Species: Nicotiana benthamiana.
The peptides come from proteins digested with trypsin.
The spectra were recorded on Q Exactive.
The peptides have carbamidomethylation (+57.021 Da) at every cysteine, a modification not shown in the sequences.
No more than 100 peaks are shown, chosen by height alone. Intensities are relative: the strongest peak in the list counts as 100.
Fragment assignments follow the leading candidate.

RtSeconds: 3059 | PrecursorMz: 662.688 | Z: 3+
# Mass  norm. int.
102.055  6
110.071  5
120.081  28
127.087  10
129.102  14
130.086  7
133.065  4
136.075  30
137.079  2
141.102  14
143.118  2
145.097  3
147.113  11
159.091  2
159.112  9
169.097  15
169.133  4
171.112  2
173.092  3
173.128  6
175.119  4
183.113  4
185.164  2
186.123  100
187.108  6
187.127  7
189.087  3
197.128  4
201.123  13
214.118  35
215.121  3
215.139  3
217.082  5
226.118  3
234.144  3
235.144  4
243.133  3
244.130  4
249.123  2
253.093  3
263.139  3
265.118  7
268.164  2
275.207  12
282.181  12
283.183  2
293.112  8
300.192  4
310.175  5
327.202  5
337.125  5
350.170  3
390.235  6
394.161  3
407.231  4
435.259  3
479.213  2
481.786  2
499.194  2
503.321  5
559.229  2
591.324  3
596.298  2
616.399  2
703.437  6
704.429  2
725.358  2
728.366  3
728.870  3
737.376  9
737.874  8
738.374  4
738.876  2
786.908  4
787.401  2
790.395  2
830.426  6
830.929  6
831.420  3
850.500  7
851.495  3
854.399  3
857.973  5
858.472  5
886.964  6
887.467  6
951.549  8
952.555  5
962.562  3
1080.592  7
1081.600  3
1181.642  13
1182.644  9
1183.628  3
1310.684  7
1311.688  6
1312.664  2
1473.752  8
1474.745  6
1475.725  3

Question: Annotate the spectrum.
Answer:
* 147.113 = y1+
* 275.207 = y2+
* 390.235 = y3+
* 503.321 = y4+
* 616.399 = y5+
* 703.437 = y6+
* 850.500 = y7+
* 951.549 = y8+
* 1080.592 = y9+
* 1181.642 = y10+
* 591.324 = y10++
* 1310.684 = y11+
* 1473.752 = y12+
* 737.376 = y12++
* 786.908 = y13++
* 830.426 = y14++
* 886.964 = y15++
* 214.118 = b2+
* 327.202 = b3+
* 129.102 = y1-H2O+
* 130.086 = y1-NH3+
* 187.108 = y3-NH3++
* 300.192 = y5-NH3++
* 728.366 = y12-H2O++
* 310.175 = b3-NH3+
* 186.123 = a2+
* 173.128 = int(IS-CO)
* 183.113 = int(IS-H2O)
* 201.123 = int(IS)
* 235.144 = int(VY-CO)
* 244.130 = int(DK)
* 249.123 = int(TF)
* 263.139 = int(VY)
* 265.118 = int(YE-CO)
* 293.112 = int(YE)
* 350.170 = int(SVY)
* 394.161 = int(YET)
* 479.213 = int(SVYE)
* 102.055 = imm(E)
* 120.081 = imm(F)
* 136.075 = imm(Y)
* 137.079 = imm(Y) isotope
* 187.127 = a2+ isotope
* 215.121 = b2+ isotope
* 728.870 = y12-H2O++ isotope
* 737.874 = y12++ isotope
* 738.374 = y12++ 2nd isotope
* 738.876 = y12++ 3rd isotope
* 830.929 = y14++ isotope
* 887.467 = y15++ isotope
* 952.555 = y8+ isotope
* 1081.600 = y9+ isotope
* 1182.644 = y10+ isotope
* 1311.688 = y11+ isotope
* 1474.745 = y12+ isotope

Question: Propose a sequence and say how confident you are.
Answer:
1. NVISVYETETFSLIDKK (secure, 99%)